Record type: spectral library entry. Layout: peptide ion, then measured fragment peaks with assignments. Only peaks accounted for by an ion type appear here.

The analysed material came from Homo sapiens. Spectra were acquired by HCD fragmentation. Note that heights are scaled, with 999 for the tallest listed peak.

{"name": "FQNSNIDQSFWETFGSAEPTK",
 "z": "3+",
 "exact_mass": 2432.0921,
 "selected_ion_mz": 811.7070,
 "moz": [120.081, 129.103, 130.087, 147.113, 159.092, 171.113, 177.103, 198.088, 199.109, 202.083, 205.098, 216.101, 221.129, 230.151, 243.111, 244.093, 248.162, 249.124, 259.109, 276.135, 306.161, 316.129, 327.204, 334.157, 345.215, 373.152, 390.180, 399.167, 417.177, 429.211, 456.247, 460.182, 463.199, 474.260, 477.210, 545.297, 573.242, 574.228, 591.255, 632.327, 671.345, 687.311, 689.349, 704.339, 836.419, 919.452, 920.442, 930.402, 937.465, 1016.445, 1034.453, 1048.497, 1066.508, 1163.510, 1164.505, 1181.527, 1252.582],
 "height": [771, 109, 90, 150, 502, 58, 37, 68, 90, 80, 60, 56, 97, 64, 27, 55, 154, 43, 95, 231, 30, 145, 101, 46, 999, 27, 46, 70, 50, 55, 258, 44, 30, 120, 33, 113, 30, 51, 51, 223, 50, 92, 704, 112, 243, 30, 31, 36, 267, 41, 30, 79, 156, 29, 46, 33, 80],
 "assignment": ["immonium F", "y1-18", "y1-17", "y1", "immonium W", "int(PT-28)", "int(FG-28)", "int(QS-18)", "int(PT)", "int(NS)", "int(FG)", "int(QS)", "int(TF-28)", "y2-18", "int(QN)", "int(DQ)", "y2", "int(TF)", "b2-17", "b2", "int(FW-28)", "int(WE)", "y3-18", "int(FW)", "y3", "b3-17", "b3", "int(WET-18)", "int(WET)", "int(NSNI)", "y4-18", "b4-17", "int(FWE)", "y4", "b4", "y5", "b5-18", "b5-17", "b5", "y6", "y7-18", "b6-17", "y7", "b6", "y8", "y9-18", "y9-17", "b8-17", "y9", "b9-18", "b9", "y10-18", "y10", "b10-18", "b10-17", "b10", "y11"]}
P(correct): 99%

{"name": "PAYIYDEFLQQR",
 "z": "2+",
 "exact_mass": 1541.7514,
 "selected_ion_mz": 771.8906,
 "moz": [136.077, 141.103, 169.099, 175.120, 332.164, 820.445, 935.468, 1098.534, 1211.620, 1374.675],
 "height": [512, 157, 556, 68, 746, 115, 571, 999, 359, 283],
 "assignment": ["immonium Y", "a2", "b2", "y1", "b3", "y6", "y7", "y8", "y9", "y10"]}
P(correct): 99%

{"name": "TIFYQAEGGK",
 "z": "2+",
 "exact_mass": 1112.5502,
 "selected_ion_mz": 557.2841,
 "moz": [120.081, 129.103, 130.087, 136.076, 147.113, 187.145, 215.140, 261.156, 283.145, 292.130, 311.140, 362.209, 372.189, 390.199, 439.199, 450.216, 461.237, 510.233, 571.285, 572.268, 589.296, 752.358, 881.414, 882.408, 899.427],
 "height": [106, 38, 14, 142, 24, 999, 251, 91, 106, 27, 30, 36, 23, 72, 33, 25, 133, 16, 43, 88, 133, 264, 15, 20, 714],
 "assignment": ["immonium F", "y1-18", "y1-17", "immonium Y", "y1", "a2", "b2", "y3", "int(FY-28)", "int(YQ)", "int(FY)", "b3", "y4-18", "y4", "int(FYQ)", "y8(2+)", "y5", "int(FYQA)", "y6-18", "y6-17", "y6", "y7", "y8-18", "y8-17", "y8"]}
P(correct): 99%

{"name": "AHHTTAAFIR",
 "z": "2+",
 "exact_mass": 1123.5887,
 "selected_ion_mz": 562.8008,
 "moz": [110.071, 115.086, 143.082, 158.092, 175.119, 181.108, 209.103, 221.105, 239.114, 288.203, 328.150, 346.162, 418.249, 449.747, 458.752, 506.311, 518.279, 527.283, 553.798, 577.346, 678.392, 779.438, 898.490, 916.498],
 "height": [465, 19, 31, 30, 225, 201, 933, 26, 171, 53, 328, 182, 49, 664, 568, 52, 138, 106, 166, 119, 425, 893, 138, 999],
 "assignment": ["immonium H", "int(AA-28)", "int(AA)", "y1-17", "y1", "a2", "b2", "int(HT-18)", "int(HT)", "y2", "b3-18", "b3", "y3-17", "y8-18(2+)", "y8(2+)", "y4", "y9-18(2+)", "y9(2+)", "precursor-18(2+)", "y5", "y6", "y7", "y8-18", "y8"]}
P(correct): 99%

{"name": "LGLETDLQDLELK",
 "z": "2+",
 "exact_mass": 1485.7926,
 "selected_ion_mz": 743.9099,
 "moz": [129.104, 130.087, 143.119, 147.114, 171.114, 215.141, 243.136, 244.095, 260.198, 284.199, 300.159, 357.181, 358.165, 371.231, 385.248, 389.243, 395.235, 413.243, 502.326, 611.311, 617.356, 629.319, 649.850, 728.386, 858.506, 973.528, 1074.579, 1185.613, 1186.604, 1203.619, 1373.730],
 "height": [231, 65, 190, 313, 389, 208, 260, 33, 304, 303, 193, 50, 48, 114, 129, 131, 33, 153, 191, 35, 294, 75, 60, 60, 271, 471, 999, 120, 121, 552, 162],
 "assignment": ["y1-18", "y1-17", "a2", "y1", "b2", "int(LE-28)", "int(LE)", "int(QD)", "y2", "b3", "int(GLE)", "int(DLQ)", "int(DLE)", "y3-18", "a4", "y3", "b4-18", "b4", "y4", "b6-18", "y5", "b6", "y11-18(2+)", "y6-17", "y7", "y8", "y9", "y10-18", "y10-17", "y10", "y12"]}
P(correct): 99%